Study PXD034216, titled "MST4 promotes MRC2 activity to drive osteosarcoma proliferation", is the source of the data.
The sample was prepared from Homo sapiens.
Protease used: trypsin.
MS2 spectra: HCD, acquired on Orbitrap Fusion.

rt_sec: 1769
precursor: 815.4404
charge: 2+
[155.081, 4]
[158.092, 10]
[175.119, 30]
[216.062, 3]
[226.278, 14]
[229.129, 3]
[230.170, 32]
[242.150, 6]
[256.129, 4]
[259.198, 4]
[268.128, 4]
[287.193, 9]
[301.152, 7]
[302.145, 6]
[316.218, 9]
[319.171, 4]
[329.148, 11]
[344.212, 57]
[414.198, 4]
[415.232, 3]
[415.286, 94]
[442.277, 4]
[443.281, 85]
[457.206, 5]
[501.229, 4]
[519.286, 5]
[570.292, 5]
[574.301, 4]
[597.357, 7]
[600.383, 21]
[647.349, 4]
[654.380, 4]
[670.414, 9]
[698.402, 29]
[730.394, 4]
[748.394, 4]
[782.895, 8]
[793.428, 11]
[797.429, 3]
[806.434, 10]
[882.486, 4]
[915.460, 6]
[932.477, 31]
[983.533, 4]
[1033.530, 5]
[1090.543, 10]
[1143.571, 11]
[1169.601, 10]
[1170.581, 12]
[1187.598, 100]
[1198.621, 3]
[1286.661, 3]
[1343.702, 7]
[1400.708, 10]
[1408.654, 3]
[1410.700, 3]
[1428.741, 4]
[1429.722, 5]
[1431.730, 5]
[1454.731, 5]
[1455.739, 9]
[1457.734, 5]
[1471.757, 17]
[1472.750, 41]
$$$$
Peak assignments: 175.119 = y1 +R | 319.171 = y3 +GS | 519.286 = y5 +SL | 647.349 = y6 +Q | 748.394 = y7 +T | 932.477 = y9 +PS | 1033.530 = y10 +T | 1090.543 = y11 +G | 1187.598 = y12 +P | 1286.661 = y13 +V | 1343.702 = y14 +G | 287.193 = b1 +[TMT6plex]-G | 344.212 = b2 +G | 443.281 = b3 +V | 597.357 = b5 +PG | 698.402 = b6 +T | 882.486 = b8 +PS | 983.533 = b9 +T | 1198.621 = b11 +QS | 158.092 = y1-NH3 | 302.145 = y3-NH3 | 415.232 = y4-NH3 | 915.460 = y9-NH3 | 1169.601 = y12-H2O | 1170.581 = y12-NH3 | 259.198 = a1 | 316.218 = a2 | 415.286 = a3 | 806.434 = parent-H2O 2+ | 155.081 = PG internal | 256.129 = PGT internal | 414.198 = PSTQ internal | 501.229 = PSTQS internal | 230.170 = cleaved tag
Likeliest peptide: [TMT6plex]-GGVPGTPSTQSLGSR - 99%
Mods: a TMT 6/10/11-plex tag on the N-terminus
Chemical formula: C65[13C]4H117N20[15N]O24
Calculated mass: 1628.8685 Da
Explained intensity: 71%
Bond coverage: 12 of 14
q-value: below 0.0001
Measured neutral mass: 1628.866 Da